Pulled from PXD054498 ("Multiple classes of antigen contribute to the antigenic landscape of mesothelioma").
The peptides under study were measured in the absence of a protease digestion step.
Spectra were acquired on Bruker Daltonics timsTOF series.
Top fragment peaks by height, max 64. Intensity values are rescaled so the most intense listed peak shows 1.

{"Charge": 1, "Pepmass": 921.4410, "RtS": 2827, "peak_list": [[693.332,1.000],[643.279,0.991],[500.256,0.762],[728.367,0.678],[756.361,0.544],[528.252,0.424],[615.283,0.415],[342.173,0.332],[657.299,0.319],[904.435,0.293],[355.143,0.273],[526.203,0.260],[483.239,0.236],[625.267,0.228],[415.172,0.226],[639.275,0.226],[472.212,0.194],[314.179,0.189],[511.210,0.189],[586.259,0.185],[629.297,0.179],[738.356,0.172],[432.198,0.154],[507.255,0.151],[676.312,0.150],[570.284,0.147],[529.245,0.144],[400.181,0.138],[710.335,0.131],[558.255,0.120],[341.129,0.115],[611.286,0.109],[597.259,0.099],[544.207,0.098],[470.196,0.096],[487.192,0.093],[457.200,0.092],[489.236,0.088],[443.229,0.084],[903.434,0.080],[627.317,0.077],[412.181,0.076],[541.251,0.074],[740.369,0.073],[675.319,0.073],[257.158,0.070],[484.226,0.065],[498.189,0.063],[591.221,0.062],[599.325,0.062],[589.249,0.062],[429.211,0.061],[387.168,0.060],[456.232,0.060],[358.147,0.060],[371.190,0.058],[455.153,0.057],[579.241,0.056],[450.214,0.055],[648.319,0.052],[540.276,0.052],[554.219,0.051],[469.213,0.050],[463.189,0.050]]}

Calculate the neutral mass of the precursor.
920.434 Da, i.e. (m/z − 1.00728) × 1.

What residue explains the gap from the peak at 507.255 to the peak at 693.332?
The two peaks differ by 186.077; this matches tryptophan (W), residue mass 186.079.

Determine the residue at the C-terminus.
Phenylalanine (F).

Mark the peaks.
358.15 (internal-WGGG), 472.21 (b4), 507.26 (y6), 529.25 (b5), 586.26 (b6), 615.28 (a7), 625.27 (b7-H2O), 643.28 (b7), 693.33 (y7), 728.37 (a8), 738.36 (b8-H2O), 756.36 (b8), 903.43 (precursor-H2O)

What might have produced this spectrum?
1. VEWGGGGIF 0.99

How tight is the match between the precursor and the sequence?
The deviation from the calculated m/z of 921.4465 is -6.0 ppm.